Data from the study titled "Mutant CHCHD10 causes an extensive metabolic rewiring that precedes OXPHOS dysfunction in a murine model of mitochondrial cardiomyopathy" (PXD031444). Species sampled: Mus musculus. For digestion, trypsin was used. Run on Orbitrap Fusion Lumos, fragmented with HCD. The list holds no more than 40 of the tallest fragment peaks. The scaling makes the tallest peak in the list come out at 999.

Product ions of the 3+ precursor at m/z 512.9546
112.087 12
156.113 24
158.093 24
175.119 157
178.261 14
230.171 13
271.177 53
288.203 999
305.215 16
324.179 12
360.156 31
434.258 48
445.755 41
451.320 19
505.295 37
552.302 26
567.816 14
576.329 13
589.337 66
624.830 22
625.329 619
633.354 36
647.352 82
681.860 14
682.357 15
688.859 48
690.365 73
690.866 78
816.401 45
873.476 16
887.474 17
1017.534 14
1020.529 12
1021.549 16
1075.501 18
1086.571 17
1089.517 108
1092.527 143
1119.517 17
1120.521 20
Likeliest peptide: (tmtpro)-EAQTRPFDIR
ID confidence: 99%
Chemical formula: C61[13C]7H110N18[15N]2O20
Monoisotopic mass: 1535.8381 Da
Precursor mass error: +2.5 ppm
Intensity explained: 74%
Backbone bonds with an ion: 7 of 9
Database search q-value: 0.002
Organism: Mus musculus
Observed mass: 1535.842 Da
Peptide ends: one end was not made by the enzyme
Order taken from the database: T4-R5, P6-F7
Peak assignments: 288.203 y2, 625.329 b8(2+), 175.119 y1, 647.352 y5, 271.177 y2-17, 434.258 b1, 445.755 b5(2+), 505.295 b2, 633.354 b3, 360.156 int. PFD, 552.302 y9(2+), 158.093 y1-17, 1086.571 y9-17, 887.474 y7-17, 305.215 whole tag, 873.476 b5-17, 567.816 b7(2+), 324.179 y5(2+), 112.087 immonium R-17